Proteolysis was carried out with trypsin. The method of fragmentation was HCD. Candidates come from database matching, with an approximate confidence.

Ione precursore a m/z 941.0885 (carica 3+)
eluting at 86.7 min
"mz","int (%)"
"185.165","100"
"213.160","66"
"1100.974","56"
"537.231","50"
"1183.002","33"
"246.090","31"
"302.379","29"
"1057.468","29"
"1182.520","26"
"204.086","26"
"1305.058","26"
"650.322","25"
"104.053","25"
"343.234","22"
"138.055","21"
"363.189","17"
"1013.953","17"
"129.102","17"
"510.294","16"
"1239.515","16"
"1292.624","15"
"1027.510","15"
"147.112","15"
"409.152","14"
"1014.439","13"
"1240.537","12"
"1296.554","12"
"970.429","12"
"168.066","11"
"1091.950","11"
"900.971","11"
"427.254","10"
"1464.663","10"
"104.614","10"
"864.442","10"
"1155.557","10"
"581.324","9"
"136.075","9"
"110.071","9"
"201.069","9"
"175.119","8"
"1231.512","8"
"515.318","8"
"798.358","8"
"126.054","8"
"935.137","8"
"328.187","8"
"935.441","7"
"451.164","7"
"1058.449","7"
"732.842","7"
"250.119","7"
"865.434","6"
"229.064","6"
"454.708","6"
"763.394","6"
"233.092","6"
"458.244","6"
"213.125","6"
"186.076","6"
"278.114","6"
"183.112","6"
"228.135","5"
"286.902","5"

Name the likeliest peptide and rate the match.
1) LVMNYSSSSQEMGDHQYTIIC(+71.04)SEK 0.90

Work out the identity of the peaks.
104.053,Imm-M
110.071,Imm-H
129.102,y1-H2O
136.075,Imm-Y
147.112,y1
185.165,a2
213.160,b2
246.090,int(MN)
250.119,int(NY-CO)
278.114,int(NY)
363.189,y3
409.152,int(MNY)
458.244,b4
537.231,y4
650.322,y5
732.842,y12²⁺
763.394,y6
798.358,y13²⁺
864.442,y7
865.434,y7+i
935.441,precursor-NH3³⁺
970.429,y16²⁺
1013.953,y17²⁺
1014.439,y17²⁺+i
1027.510,y8
1057.468,y18²⁺
1091.950,y19-H2O²⁺
1100.974,y19²⁺
1155.557,y9
1182.520,y20²⁺
1183.002,y20²⁺+i
1239.515,y21²⁺
1292.624,y10
1296.554,y22-NH3²⁺
1305.058,y22²⁺
1464.663,y12

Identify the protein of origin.
Syntaxin-binding protein 5-like (Stxbp5l, Q5DQR4, Mus musculus), residues 932 to 955 (not unique: other genes encoding it, 1).

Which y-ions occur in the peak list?
y1, y3, y4, y5, y6, y7, y8, y9, y10, y12, y13, y16, y17, y18, y19, y20, y21 and y22.

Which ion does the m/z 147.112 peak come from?
At m/z 147.112: y1, corresponding to the last residue (K), charge 1+.